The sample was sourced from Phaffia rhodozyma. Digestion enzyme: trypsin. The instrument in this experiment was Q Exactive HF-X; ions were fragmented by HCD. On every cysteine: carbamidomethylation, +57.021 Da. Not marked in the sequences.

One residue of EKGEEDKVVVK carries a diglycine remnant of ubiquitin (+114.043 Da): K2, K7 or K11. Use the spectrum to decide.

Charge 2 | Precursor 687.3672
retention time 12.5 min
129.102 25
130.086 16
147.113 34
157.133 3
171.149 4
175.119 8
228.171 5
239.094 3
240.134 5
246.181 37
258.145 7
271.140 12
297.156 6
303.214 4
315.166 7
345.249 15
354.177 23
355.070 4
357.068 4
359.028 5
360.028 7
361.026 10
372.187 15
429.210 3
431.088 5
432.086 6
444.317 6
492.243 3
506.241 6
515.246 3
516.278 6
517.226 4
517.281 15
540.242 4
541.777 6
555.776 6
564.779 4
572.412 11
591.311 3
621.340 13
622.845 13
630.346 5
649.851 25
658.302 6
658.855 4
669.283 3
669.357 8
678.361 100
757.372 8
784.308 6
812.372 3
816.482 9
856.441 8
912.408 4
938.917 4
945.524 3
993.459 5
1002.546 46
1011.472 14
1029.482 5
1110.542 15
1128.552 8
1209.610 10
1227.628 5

What is seen for b_2 at 372.187, y_5 at 572.412 and y_9 at 1002.546 fits K2 and does not fit K7. y_1 at 147.113, y_2 at 246.181 and y_9 at 1002.546 can be explained by K2 but not by K11. Site assignment: K2 (EK[GG]GEEDKVVVK).

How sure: high, 99%
Peaks accounted for:
y_1: 147.113
y_2: 246.181
y_3: 345.249
y_4: 444.317
y_5: 572.412
y_7: 816.482
y_8: 945.524
y_9: 1002.546
y_10++: 622.845
b_2: 372.187
b_3: 429.210
b_8: 1029.482
b_8++: 515.246
b_9: 1128.552
b_9++: 564.779
b_10: 1227.628
y_1-H2O: 129.102
y_1-NH3: 130.086
y_2-H2O: 228.171
b_2-H2O: 354.177
b_4-H2O: 540.242
b_5-H2O: 669.283
b_6-H2O: 784.308
b_7-H2O: 912.408
b_8-H2O: 1011.472
b_8-H2O++: 506.241
b_9-H2O: 1110.542
b_9-H2O++: 555.776
b_10-H2O: 1209.610
precursor-H2O++: 678.361